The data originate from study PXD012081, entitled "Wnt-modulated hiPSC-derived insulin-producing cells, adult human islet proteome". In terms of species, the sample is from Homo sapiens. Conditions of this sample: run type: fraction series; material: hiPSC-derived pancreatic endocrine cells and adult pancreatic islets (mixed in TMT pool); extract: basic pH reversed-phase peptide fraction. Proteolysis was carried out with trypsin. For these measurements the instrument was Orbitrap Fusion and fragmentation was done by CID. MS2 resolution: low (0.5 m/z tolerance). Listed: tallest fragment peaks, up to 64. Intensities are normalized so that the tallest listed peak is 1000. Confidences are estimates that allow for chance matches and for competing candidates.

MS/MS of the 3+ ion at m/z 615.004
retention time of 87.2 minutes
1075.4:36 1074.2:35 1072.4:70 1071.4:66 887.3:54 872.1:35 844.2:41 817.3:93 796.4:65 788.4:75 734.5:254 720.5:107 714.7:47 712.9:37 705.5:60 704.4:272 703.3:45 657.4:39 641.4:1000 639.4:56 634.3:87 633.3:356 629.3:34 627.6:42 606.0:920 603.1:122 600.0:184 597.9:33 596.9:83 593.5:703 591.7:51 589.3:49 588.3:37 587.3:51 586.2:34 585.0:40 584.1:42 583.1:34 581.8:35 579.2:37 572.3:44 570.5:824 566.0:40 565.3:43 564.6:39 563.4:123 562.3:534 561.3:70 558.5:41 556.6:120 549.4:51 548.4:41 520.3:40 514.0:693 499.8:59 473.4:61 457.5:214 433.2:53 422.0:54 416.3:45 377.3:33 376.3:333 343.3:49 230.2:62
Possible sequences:
- [+229.1629]-ADC[+57.0215]HEALLAAWK[+229.1629] (prob. 99%)
Modifications: a TMT 6/10/11-plex tag on the N-terminus, carbamidomethylation on C3 and a TMT 6/10/11-plex tag on K12 | Formula: C77[13C]8H133N19[15N]2O22S | Calculated monoisotopic mass: 1841.9864 Da | Backbone bonds with an ion: 7 of 11 | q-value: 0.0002 | Protein match: Probable ATP-dependent RNA helicase DHX37 (DHX37, Q8IY37) | Taxon: Homo sapiens | Measured neutral mass: 1841.990 Da
Identified fragments: 376.3 (y1) | 377.3 (y1 iso1) | 416.3 (b2) | 457.5 (b6 2+ or y6-NH3 2+) | 514.0 (b7 2+) | 562.3 (y2) | 563.4 (y2 iso1) | 566.0 (y8 2+) | 570.5 (b8 2+) | 596.9 (b9-H2O 2+) | 606.0 (b9 2+) | 633.3 (y3) | 641.4 (b10 2+) | 704.4 (y4) | 705.5 (y4 iso1) | 734.5 (b11 2+) | 817.3 (y5)